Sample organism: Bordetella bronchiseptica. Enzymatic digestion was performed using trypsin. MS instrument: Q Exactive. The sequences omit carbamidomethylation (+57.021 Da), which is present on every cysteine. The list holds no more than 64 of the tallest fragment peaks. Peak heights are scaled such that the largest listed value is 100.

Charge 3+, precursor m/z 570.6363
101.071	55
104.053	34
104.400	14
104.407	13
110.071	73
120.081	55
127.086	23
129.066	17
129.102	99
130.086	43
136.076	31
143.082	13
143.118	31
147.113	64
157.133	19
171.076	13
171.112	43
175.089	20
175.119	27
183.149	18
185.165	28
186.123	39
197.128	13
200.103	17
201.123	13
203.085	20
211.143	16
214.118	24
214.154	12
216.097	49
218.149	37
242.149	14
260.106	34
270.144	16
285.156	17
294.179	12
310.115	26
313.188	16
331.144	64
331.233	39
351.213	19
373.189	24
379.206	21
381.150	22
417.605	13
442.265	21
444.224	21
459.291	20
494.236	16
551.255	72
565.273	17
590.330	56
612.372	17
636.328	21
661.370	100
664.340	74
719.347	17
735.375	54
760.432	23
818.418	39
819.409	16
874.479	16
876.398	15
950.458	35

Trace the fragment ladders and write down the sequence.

Precursor m/z 570.6363 at 3+ works out to 1708.887 Da neutral mass.

Beginning at water plus a proton (19.018), read the y ions from the C-terminus:
y1 147.113: +128.095 = K
y2 218.149: +71.036 = A
y3 331.233: +113.084 = L/I
y4 459.291: +128.058 = Q
y5 590.330: +131.039 = M
y6 661.370: +71.040 = A
y7 760.432: +99.062 = V
y8 874.479: +114.047 = N
Beyond the last y ion, up to the whole peptide (MH+): 835.42 = unidentified residues

For the b series, read from the N-terminus and start from a proton (1.007):
b2 171.112: +170.105 = a gap that fits A + V, or G + L/I (order open)
b3 242.149: +71.037 = A
b4 379.206: +137.057 = H
b6 551.255: +172.049 = a gap that fits D + G (order open)
b7 664.340: +113.085 = L/I
b8 735.375: +71.035 = A
b10 950.458: +215.083 = a gap that fits N + T, or Q + S (order open)

From b 735.375, y 874.479 and the neutral mass: 101.05 = T

Putting the steps together: [170.105 Da]AH[172.049 Da]LATNVAMQLAK. This is not a full sequence. Any L could be I.

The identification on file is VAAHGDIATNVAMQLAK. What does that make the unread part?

VA accounts for the 170.105 gap (calc. 170.106).
GD accounts for the 172.049 gap (calc. 172.048).
Calculated mass 1708.893 Da; observed 1708.887 Da.

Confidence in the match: 0.99
Peaks accounted for:
m/z 147.113: y1
m/z 218.149: y2
m/z 331.233: y3
m/z 459.291: y4
m/z 590.330: y5
m/z 661.370: y6
m/z 760.432: y7
m/z 874.479: y8
m/z 171.112: b2
m/z 242.149: b3
m/z 379.206: b4
m/z 551.255: b6
m/z 664.340: b7
m/z 735.375: b8
m/z 950.458: b10
m/z 129.102: y1-H2O
m/z 130.086: y1-NH3
m/z 201.123: y2-NH3
m/z 442.265: y4-NH3
m/z 818.418: b9-H2O
m/z 143.118: a2
m/z 214.154: a3
m/z 351.213: a4
m/z 143.082: int(AA)
m/z 175.089: int(AM-CO)
m/z 186.123: int(NV-CO)
m/z 203.085: int(AM)
m/z 214.118: int(NV)
m/z 216.097: int(TN)
m/z 260.106: int(MQ)
m/z 285.156: int(NVA)
m/z 310.115: int(HGD)
m/z 313.188: int(QLA)
m/z 331.144: int(AMQ)
m/z 373.189: int(MQL)
m/z 381.150: int(AHGD)
m/z 444.224: int(AMQL)
m/z 101.071: immonium Q
m/z 104.053: immonium M
m/z 110.071: immonium H